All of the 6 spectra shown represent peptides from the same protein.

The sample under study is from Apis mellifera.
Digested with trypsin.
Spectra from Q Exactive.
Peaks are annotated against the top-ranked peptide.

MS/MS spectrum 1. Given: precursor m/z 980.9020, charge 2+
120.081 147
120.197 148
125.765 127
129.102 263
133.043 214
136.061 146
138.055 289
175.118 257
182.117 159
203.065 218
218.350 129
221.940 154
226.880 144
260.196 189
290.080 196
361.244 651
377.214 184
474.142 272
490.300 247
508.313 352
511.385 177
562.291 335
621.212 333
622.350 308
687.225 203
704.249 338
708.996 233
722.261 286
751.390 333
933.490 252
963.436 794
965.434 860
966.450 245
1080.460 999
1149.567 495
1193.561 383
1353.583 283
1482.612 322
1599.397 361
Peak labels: 120.08 is immonium F | 133.04 is immonium C(cam) | 175.12 is y1 | 203.07 is b2 | 562.29 is y5 | 965.43 is y9 | 1080.46 is y10 | 1193.56 is y11 | 1353.58 is y12 | 1482.61 is y13
Putative peptide: SDEFEC(cam)LDGSC(cam)VSQTAR
Estimated probability: 0.99

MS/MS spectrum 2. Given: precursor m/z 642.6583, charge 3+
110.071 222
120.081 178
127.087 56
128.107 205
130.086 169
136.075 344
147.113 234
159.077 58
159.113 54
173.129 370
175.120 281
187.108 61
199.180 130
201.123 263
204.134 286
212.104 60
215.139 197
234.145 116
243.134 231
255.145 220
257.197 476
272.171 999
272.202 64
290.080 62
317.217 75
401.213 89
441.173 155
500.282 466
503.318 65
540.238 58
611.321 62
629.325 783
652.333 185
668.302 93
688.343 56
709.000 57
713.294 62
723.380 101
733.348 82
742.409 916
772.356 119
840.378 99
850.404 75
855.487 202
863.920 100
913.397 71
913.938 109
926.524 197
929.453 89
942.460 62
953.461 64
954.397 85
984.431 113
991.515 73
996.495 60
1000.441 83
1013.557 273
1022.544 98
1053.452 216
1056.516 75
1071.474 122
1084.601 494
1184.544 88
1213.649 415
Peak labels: 110.07 is immonium H | 159.08 is int(TG) | 173.13 is a2 | 175.12 is y1 | 201.12 is b2 | 215.14 is int(IE-CO) | 243.13 is int(IE) | 255.15 is y2-NH3 | 272.17 is y2 | 401.21 is y3 | 500.28 is y4 | 611.32 is y5-H2O | 629.33 is y5 | 742.41 is y6 | 855.49 is y7 | 913.40 is b10 | 913.94 is y18²⁺ | 926.52 is y8 | 1000.44 is b11 | 1013.56 is y9 | 1053.45 is b12-H2O | 1071.47 is b12 | 1084.60 is y10 | 1184.54 is b13 | 1213.65 is y11
Putative peptide: VTGSSGSHEASAIIEVEPR
Estimated probability: 0.99

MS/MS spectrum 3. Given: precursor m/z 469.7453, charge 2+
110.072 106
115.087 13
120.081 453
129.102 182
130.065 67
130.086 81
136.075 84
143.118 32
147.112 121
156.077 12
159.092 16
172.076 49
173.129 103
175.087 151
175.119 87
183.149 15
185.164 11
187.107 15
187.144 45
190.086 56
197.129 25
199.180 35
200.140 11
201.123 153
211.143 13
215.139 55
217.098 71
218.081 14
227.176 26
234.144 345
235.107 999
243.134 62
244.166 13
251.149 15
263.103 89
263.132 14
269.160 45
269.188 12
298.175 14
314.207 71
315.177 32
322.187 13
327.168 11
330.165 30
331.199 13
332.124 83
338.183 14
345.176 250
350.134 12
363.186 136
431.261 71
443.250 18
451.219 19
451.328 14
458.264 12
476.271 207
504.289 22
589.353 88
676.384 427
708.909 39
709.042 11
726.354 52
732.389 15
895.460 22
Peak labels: 120.08 is immonium F | 129.10 is y1-H2O | 130.09 is y1-NH3 | 147.11 is y1 | 173.13 is int(SL-CO) | 199.18 is int(LI-CO) | 201.12 is int(SL) | 215.14 is int(IE-CO) | 227.18 is int(LI) | 234.14 is y2 | 235.11 is a2 | 243.13 is int(IE) | 263.10 is b2 | 314.21 is int(SLI) | 330.17 is int(IES) | 332.12 is b3-H2O | 345.18 is y3-H2O | 350.13 is b3 | 363.19 is y3 | 443.25 is int(SLIE) | 458.26 is y4-H2O | 476.27 is y4 | 589.35 is y5 | 676.38 is y6
Putative peptide: DFSLIESK
Estimated probability: 0.99

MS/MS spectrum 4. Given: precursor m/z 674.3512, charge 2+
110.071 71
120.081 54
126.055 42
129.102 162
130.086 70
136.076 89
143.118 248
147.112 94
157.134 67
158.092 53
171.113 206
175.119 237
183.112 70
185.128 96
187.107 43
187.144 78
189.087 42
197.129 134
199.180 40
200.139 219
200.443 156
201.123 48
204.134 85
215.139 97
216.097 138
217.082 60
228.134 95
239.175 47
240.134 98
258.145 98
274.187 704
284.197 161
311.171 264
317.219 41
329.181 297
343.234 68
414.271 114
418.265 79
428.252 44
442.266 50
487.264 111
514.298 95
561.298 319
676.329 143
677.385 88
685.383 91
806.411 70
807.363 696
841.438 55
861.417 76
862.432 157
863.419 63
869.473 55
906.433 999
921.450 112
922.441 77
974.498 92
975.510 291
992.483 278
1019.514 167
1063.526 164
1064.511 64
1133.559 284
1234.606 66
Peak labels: 158.09 is y1-NH3 | 175.12 is y1 | 187.14 is a2 | 189.09 is int(DT-CO) | 197.13 is b2-H2O | 200.14 is int(NI-CO) | 215.14 is b2 | 216.10 is int(TN) | 217.08 is int(DT) | 228.13 is int(NI) | 274.19 is y2 | 311.17 is b3-H2O | 329.18 is b3 | 414.27 is a4 | 428.25 is int(TNIV) | 442.27 is b4 | 561.30 is y5 | 676.33 is y6 | 807.36 is y7 | 906.43 is y8 | 1019.51 is y9 | 1133.56 is y10 | 1234.61 is y11
Putative peptide: ITNIVMDTADVR
Estimated probability: 0.99

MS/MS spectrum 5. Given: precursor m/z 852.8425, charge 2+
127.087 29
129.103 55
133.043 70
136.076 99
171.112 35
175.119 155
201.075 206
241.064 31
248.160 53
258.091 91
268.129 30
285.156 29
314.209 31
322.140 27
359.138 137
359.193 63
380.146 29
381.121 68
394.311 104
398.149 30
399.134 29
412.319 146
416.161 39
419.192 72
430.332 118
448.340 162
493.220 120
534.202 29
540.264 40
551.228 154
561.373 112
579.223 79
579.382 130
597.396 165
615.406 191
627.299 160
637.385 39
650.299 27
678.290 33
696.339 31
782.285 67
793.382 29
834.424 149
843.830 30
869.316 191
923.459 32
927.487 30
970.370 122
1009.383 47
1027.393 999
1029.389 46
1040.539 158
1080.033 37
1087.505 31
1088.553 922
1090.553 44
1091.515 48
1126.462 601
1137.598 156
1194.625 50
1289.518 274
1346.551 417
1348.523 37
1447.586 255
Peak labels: 133.04 is a1 | 136.08 is immonium Y | 175.12 is y1 | 258.09 is b2 | 322.14 is int(TGY) | 359.14 is b3 | 398.15 is b4-H2O | 416.16 is b4 | 419.19 is int(PTGY) | 493.22 is y4 | 551.23 is a5 | 579.22 is b5 | 650.30 is a6 | 678.29 is b6 | 782.29 is y6 | 843.83 is precursor-H2O²⁺ | 869.32 is y7 | 970.37 is y8 | 1009.38 is y9-H2O | 1027.39 is y9 | 1126.46 is y10 | 1289.52 is y11 | 1346.55 is y12 | 1447.59 is y13
Putative peptide: C(cam)PTGYVGTSC(cam)ESC(cam)AR
Estimated probability: 0.99

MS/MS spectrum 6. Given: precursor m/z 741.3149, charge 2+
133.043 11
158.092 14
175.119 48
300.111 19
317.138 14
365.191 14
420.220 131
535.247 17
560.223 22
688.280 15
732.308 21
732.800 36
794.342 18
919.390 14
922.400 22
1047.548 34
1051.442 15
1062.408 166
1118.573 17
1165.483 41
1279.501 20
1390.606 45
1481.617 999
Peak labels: 133.04 is a1 | 158.09 is y1-NH3 | 175.12 is y1 | 300.11 is b2-NH3 | 317.14 is b2 | 420.22 is y4 | 535.25 is y5 | 560.22 is b4 | 688.28 is b5 | 732.31 is precursor-H2O²⁺ | 732.80 is precursor-NH3²⁺ | 794.34 is y7 | 922.40 is y8 | 1051.44 is y9 | 1062.41 is b8 | 1165.48 is y10 | 1481.62 is precursor
Putative peptide: C(cam)RNEQC(cam)VDSSAR
Estimated probability: 0.99

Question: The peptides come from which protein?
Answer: Basement membrane-specific heparan sulfate proteoglycan core protein isoform X32 (LOC409722, A0A7M7MMJ1).